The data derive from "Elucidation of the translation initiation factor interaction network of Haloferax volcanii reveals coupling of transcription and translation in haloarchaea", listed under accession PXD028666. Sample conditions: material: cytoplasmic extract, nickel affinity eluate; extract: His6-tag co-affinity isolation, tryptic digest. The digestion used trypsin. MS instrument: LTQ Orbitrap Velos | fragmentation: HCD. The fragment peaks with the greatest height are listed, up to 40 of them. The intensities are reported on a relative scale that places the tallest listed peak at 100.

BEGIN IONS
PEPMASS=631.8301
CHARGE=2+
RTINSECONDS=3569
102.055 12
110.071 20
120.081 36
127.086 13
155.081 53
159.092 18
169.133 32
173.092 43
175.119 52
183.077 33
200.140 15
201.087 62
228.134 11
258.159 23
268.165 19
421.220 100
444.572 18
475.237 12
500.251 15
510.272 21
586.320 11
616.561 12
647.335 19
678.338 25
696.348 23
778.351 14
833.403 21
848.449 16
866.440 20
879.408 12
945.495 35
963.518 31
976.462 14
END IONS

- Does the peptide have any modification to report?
  No.

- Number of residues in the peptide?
  Its length is 11 residues.

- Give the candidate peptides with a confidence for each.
  EAVPGLWATYR
Posterior probability: 0.99
Competing matches: none close

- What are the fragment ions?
  175.119 [y1], 510.272 [y4], 696.348 [y5], 866.440 [y7], 963.518 [y8], 201.087 [b2], 421.220 [y3-H2O], 678.338 [y5-H2O], 848.449 [y7-H2O], 945.495 [y8-H2O], 183.077 [b2-H2O], 102.055 [a1], 173.092 [a2], 127.086 [int(PG-CO)], 155.081 [int(PG)], 268.165 [int(AVP)], 159.092 [immonium W]

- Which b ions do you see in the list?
  b2.